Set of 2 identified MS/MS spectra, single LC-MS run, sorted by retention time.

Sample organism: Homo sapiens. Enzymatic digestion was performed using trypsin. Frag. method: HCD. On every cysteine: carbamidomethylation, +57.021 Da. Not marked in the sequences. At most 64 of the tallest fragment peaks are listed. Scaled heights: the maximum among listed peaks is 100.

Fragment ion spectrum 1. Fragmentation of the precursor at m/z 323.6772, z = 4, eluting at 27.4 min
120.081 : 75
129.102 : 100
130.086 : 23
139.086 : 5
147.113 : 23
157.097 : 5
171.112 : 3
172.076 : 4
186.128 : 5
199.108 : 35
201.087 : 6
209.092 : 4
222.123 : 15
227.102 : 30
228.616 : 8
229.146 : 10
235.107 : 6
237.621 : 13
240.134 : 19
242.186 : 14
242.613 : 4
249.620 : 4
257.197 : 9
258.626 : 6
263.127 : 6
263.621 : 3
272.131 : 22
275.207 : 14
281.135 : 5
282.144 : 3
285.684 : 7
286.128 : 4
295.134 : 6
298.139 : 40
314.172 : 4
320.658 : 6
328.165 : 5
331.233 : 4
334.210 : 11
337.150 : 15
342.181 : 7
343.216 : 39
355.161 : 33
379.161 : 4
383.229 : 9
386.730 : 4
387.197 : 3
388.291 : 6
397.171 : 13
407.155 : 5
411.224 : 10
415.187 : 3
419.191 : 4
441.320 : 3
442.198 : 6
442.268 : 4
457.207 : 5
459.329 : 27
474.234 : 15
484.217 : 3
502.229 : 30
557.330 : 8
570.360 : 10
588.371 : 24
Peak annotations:
* 147.113 = y1 +K
* 275.207 = y2 +K
* 388.291 = y3 +L
* 459.329 = y4 +A
* 588.371 = y5 +E
* 343.216 = y6^2 +P
* 229.146 = y6^3
* 386.730 = y7^2 +S
* 129.102 = y1-H2O
* 130.086 = y1-NH3
* 257.197 = y2-H2O
* 441.320 = y4-H2O
* 570.360 = y5-H2O
* 285.684 = y5-H2O^2
* 334.210 = y6-H2O^2
* 240.134 = b2-H2O
* 355.161 = b3-H2O
* 502.229 = b4-H2O
* 295.134 = b5-H2O^2
* 199.108 = int PE-CO
* 201.087 = int EA
* 209.092 = int PE-H2O
* 227.102 = int PE
* 235.107 = int FS
* 242.186 = int LK
* 298.139 = int PEA
* 314.172 = int EAL
* 411.224 = int PEAL
* 442.268 = int EALK
* 120.081 = immonium F
Shortlist:
1) EKDFSPEALKK, 99%
Mass error: -1.8 ppm

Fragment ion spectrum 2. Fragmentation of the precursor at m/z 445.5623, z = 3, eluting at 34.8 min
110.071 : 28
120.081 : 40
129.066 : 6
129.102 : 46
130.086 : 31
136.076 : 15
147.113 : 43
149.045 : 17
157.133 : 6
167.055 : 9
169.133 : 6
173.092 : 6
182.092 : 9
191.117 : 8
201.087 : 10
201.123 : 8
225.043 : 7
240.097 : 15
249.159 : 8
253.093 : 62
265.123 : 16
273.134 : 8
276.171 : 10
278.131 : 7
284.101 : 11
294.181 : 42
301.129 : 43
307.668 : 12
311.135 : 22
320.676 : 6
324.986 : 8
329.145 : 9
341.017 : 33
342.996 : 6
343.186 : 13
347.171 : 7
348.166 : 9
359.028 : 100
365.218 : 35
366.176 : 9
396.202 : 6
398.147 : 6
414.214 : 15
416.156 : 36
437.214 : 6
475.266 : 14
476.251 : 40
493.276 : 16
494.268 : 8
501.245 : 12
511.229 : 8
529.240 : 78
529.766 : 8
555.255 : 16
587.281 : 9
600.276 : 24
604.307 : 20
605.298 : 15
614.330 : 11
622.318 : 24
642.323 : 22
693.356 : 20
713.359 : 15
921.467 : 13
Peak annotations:
* 147.113 = y1 +K
* 294.181 = y2 +F
* 365.218 = y3 +A
* 493.276 = y4 +Q
* 622.318 = y5 +Q(deam)
* 693.356 = y6 +A
* 921.467 = y8 +DI
* 529.766 = y9^2 +H
* 414.214 = b3 +LYH
* 529.240 = b4 +D
* 265.123 = b4^2
* 642.323 = b5 +I
* 713.359 = b6 +A
* 129.102 = y1-H2O
* 130.086 = y1-NH3
* 276.171 = y2-H2O
* 475.266 = y4-H2O
* 476.251 = y4-NH3
* 605.298 = y5-NH3
* 396.202 = b3-H2O
* 511.229 = b4-H2O
* 249.159 = a2
* 501.245 = a4
* 614.330 = a5
* 173.092 = int AQ(deam)-CO
* 201.087 = int AQ(deam)
* 253.093 = int HD
* 273.134 = int YH-CO
* 301.129 = int YH
* 329.145 = int AQ(deam)Q
* 347.171 = int QAF
* 366.176 = int HDI
* 416.156 = int YHD
* 437.214 = int HDIA
* 110.071 = immonium H
* 120.081 = immonium F
* 136.076 = immonium Y
Shortlist:
1) LYHDIAQ(deam)QAFK, 95%
Mass error: -1.2 ppm